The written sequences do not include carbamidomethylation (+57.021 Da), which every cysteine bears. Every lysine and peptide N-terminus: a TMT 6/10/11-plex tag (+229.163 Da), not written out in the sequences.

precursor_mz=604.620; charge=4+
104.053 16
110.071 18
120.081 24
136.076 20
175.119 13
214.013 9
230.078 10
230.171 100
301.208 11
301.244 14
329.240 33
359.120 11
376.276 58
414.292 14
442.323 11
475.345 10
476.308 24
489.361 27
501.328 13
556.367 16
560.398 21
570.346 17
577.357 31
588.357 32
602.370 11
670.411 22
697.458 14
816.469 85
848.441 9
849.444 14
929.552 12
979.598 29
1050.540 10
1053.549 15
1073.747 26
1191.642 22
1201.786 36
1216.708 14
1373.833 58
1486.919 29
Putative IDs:
* AISSLDLLGDFKHALK [99%]
Molecular formula: C103[13C]12H190N23[15N]3O29
Matched intensity: 59%
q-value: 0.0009
Order taken from the database: L5-D6, G9-D10, F11-K12
What each peak is:
104.053 16 n/a
110.071 18 imm(H)
120.081 24 imm(F)
136.076 20 n/a
175.119 13 n/a
214.013 9 n/a
230.078 10 n/a
230.171 100 cleaved tag
301.208 11 b1
301.244 14 n/a
329.240 33 n/a
359.120 11 n/a
376.276 58 y1
414.292 14 b2
442.323 11 n/a
475.345 10 n/a
476.308 24 n/a
489.361 27 y2
501.328 13 b3
556.367 16 n/a
560.398 21 y3
570.346 17 b4-H2O
577.357 31 n/a
588.357 32 b4
602.370 11 n/a
670.411 22 n/a
697.458 14 y4
816.469 85 b6
848.441 9 n/a
849.444 14 n/a
929.552 12 b7
979.598 29 n/a
1050.540 10 n/a
1053.549 15 n/a
1073.747 26 n/a
1191.642 22 n/a
1201.786 36 y6
1216.708 14 n/a
1373.833 58 y8
1486.919 29 y9

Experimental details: Organism of origin: Homo sapiens. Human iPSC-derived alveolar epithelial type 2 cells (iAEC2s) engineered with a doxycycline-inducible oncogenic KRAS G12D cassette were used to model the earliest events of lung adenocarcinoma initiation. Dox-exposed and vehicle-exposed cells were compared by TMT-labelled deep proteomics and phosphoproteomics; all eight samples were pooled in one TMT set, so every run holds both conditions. Sample conditions: strain: iPSC line with NKX2-1 GFP and SFTPC tdTomato reporters; material: iPSC-derived alveolar epithelial type 2 cells; genotype: doxycycline-inducible KRAS G12D in AAVS1; extract: whole proteome; tmt mix: doxycycline vs vehicle. Proteins were cut into peptides with trypsin. Instrument of acquisition: Q Exactive HF-X. Multiply charged fragments may be listed at their singly charged m/z, since the data were charge-deconvoluted.